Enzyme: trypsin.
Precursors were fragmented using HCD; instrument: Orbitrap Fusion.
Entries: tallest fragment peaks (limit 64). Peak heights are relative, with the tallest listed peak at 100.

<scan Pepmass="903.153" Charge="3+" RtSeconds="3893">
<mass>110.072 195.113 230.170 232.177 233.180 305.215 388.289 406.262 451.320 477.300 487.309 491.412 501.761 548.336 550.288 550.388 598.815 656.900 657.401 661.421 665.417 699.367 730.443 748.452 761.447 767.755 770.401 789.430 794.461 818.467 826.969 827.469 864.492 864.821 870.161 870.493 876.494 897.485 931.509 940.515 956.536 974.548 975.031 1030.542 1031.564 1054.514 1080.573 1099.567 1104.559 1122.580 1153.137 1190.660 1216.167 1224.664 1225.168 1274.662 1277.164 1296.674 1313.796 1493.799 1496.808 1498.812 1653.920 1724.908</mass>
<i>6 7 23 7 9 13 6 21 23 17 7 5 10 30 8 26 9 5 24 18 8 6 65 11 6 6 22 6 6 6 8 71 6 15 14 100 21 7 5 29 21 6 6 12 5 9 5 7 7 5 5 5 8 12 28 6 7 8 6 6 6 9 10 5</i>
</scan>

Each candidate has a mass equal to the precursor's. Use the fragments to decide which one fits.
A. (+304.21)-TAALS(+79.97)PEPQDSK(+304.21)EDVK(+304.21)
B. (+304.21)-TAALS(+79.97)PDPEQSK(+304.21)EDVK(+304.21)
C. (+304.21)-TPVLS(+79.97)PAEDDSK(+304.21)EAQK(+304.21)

A

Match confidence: almost certain, 99%
Identified fragments:
870.493,p-98^3
827.469,y9^2
730.443,b5-98
548.336,b3
940.515,y11^2
550.388,y2
657.401,y6^2
451.320,y1
956.536,b7-98
406.262,b1
661.421,b4
477.300,b2
305.215,intact tag
1030.542,b14-98^2
1653.920,y9
1054.514,b7
665.417,y3
1296.674,b10-98
975.031,y12-98^2
1313.796,y6
818.467,y9-18^2
794.461,y4
931.509,y11-18^2
1031.564,y13-98^2